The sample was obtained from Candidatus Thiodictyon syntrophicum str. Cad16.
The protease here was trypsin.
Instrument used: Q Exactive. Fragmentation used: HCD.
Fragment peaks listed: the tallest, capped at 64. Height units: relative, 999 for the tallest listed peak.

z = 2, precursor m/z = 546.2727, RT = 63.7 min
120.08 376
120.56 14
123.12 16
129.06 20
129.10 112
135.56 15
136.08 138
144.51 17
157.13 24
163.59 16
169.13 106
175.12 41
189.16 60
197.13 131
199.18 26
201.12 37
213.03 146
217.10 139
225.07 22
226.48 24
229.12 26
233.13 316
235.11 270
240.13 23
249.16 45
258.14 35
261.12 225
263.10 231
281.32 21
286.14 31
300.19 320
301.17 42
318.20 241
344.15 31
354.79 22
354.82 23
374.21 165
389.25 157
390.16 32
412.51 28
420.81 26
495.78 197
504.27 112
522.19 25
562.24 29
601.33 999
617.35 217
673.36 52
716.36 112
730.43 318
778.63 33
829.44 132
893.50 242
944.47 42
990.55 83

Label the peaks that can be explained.
175.12  y1
389.25  y3
601.33  y5
301.17  y5 2+
716.36  y6
829.44  y7
944.47  y8
263.10  b2
235.11  a2
344.15  DLD internal
120.08  immonium F

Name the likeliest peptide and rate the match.
FDLDPDLTR (very high, 99%)